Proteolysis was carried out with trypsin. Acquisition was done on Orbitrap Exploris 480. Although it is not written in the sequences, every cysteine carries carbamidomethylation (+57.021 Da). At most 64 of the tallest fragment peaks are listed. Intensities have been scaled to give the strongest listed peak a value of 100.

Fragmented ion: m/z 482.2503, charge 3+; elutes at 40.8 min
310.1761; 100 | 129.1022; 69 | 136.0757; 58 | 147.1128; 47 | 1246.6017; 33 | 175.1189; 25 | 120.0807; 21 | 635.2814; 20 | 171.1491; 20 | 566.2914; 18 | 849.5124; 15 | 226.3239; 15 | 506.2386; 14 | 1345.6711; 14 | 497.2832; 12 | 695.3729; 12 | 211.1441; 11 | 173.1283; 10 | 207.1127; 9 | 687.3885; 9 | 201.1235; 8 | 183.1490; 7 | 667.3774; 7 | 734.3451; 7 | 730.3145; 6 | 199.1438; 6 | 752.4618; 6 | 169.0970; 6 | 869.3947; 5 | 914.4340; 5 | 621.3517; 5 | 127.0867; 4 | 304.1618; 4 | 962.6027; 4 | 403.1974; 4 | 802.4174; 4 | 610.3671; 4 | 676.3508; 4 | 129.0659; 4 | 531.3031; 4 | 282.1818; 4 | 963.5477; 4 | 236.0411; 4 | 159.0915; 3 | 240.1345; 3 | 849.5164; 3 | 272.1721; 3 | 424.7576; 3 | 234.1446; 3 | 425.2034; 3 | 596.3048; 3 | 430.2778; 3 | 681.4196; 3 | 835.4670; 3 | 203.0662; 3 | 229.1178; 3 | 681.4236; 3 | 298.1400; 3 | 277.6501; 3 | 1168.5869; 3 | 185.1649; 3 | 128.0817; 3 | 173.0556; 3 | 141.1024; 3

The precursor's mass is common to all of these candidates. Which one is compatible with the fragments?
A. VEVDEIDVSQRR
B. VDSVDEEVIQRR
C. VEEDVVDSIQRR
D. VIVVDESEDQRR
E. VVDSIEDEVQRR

The answer is VVDSIEDEVQRR, option E. Counting the matched b and y ions gives 3 for A, 2 for B, 3 for C, 2 for D and 7 for E.

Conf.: 99%
What each peak is: 171.1491 [a(2)] | 175.1189 [y(1)] | 199.1438 [b(2)] | 566.2914 [y(9)^2+] | 687.3885 [y(5)] | 802.4174 [y(6)] | 869.3947 [b(8)-H2O] | 914.4340 [y(7)-NH3] | 1246.6017 [y(10)] | 1345.6711 [y(11)]